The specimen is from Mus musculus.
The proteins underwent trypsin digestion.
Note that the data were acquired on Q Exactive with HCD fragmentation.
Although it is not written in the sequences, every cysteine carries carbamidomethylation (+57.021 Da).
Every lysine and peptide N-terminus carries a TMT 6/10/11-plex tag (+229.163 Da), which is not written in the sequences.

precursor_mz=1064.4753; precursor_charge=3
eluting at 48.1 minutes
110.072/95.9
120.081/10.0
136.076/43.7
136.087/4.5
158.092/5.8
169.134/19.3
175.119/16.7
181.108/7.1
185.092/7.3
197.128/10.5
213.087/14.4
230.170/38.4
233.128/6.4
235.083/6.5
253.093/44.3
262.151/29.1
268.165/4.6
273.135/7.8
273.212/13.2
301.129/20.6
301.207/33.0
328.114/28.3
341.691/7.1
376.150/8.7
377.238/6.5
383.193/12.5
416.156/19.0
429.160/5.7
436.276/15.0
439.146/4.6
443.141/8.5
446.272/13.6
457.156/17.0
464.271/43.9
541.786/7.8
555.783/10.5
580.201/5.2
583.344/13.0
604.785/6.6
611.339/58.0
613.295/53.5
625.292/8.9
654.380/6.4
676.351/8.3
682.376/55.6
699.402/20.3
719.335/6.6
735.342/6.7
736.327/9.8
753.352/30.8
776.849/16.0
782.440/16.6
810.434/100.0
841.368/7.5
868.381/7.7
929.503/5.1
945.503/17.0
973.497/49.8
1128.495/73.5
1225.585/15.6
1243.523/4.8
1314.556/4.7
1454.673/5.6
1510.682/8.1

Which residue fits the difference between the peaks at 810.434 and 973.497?
It works out to 163.063, which fits tyrosine (Y) (residue mass 163.063).

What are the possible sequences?
AYFAQYHDPDDEPVADPYDQSFESR - 99%

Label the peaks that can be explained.
175.12: y(1)
262.15: y(2)
625.29: y(5)
753.35: y(6)
868.38: y(7)
1128.50: y(9)
1243.52: y(10)
1314.56: y(11)
1510.68: y(13)
301.21: b(1)
464.27: b(2)
611.34: b(3)
682.38: b(4)
810.43: b(5)
973.50: b(6)
555.78: b(7) 2+
1225.59: b(8)
613.30: b(8) 2+
719.34: b(10) 2+
776.85: b(11) 2+
841.37: b(12) 2+
158.09: y(1)-NH3
735.34: y(6)-H2O
736.33: y(6)-NH3
604.79: b(8)-NH3 2+
273.21: a(1)
436.28: a(2)
583.34: a(3)
654.38: a(4)
782.44: a(5)
945.50: a(6)
169.13: int. PV-CO
185.09: int. DP-CO
197.13: int. PV
213.09: int. DP
253.09: int. HD
268.17: int. PVA
273.14: int. YH-CO
301.13: int. YH
328.11: int. DPD
376.15: int. DPY
383.19: int. PVAD
416.16: int. YHD
443.14: int. DPDD
457.16: int. PDDE
110.07: imm. H
120.08: imm. F
136.08: imm. Y
230.17: intact tag

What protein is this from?
Mitogen-activated protein kinase 14 (Mapk14, P47811), residues 306 to 330.

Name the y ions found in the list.
y1, y2, y5, y6, y7, y9, y10, y11 and y13.